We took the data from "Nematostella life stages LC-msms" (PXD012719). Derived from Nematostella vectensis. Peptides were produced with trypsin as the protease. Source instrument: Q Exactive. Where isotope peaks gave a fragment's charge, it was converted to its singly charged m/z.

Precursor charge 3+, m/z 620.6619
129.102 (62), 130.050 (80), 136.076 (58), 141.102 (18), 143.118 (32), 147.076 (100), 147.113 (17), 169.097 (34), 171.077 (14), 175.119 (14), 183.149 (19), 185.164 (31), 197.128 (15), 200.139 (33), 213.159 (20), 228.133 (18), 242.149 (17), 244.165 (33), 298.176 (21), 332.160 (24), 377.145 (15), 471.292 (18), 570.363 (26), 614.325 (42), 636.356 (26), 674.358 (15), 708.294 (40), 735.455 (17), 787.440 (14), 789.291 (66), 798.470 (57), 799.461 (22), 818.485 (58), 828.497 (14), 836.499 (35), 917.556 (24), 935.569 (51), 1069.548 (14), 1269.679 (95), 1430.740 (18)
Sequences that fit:
* KVTHAVVTVPAYFNDAQ (0.90)
Molecular formula: C85H130N22O25
Theoretical neutral mass: 1858.9577 Da
Backbone bonds with an ion: 4 of 16
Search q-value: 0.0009
Protein: Endoplasmic reticulum chaperone BIP (NEMVEDRAFT_v1g216823, A7SSL5)
Precursor neutral mass: 1858.964 Da
Peptide ends: one end was not made by the enzyme
Order taken from the database: K1-V7, P10-A16
Annotated peaks: 130.050 -> y1-NH3; 136.076 -> imm Y; 147.076 -> y1; 298.176 -> int TVP; 332.160 -> int PAY; 377.145 -> int FND; 708.294 -> int PAYFND; 735.455 -> b7; 818.485 -> b8-H2O; 836.499 -> b8; 917.556 -> b9-H2O; 935.569 -> b9